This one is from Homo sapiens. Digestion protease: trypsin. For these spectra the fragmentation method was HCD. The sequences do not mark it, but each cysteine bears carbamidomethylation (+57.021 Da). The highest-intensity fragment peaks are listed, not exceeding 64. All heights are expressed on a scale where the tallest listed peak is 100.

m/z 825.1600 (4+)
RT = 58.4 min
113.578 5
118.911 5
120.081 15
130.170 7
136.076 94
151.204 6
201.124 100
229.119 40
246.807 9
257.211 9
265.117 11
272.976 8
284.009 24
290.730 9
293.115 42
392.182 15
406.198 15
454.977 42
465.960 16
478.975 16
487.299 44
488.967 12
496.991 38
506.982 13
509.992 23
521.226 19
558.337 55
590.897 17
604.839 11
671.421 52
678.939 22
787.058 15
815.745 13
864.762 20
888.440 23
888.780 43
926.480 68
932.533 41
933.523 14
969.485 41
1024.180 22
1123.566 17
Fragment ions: 487.299 = y4+, 558.337 = y5+ +A, 671.421 = y6+ +I, 932.533 = y8+ +NF, 604.839 = y10++ +YL, 815.745 = y21+++, 864.762 = y22+++ +F, 888.440 = y23+++ +A, 229.119 = b2+ +DL, 392.182 = b3+ +Y, 521.226 = b4+ +E, 201.124 = a2+, 265.117 = internal YE-CO, 293.115 = internal YE, 406.198 = internal LYE, 120.081 = imm F, 136.076 = imm Y, 888.780 = y23+++ isotope
Peptide: DLYELAFSISYDRGEEEAYLNFIAPSKR with an M+1 precursor
P(correct): 90%
Intensity explained: 59%; Cleavages seen: 11 of 27; From protein: Engulfment and cell motility protein 3 (ELMO3, Q96BJ8); Protein positions: 622-649; Measured neutral mass: 3296.611 Da (M+1 peak); Stretches of unproven order: D1-L2, S8-A18, Y19-L20, N21-F22, P25-R28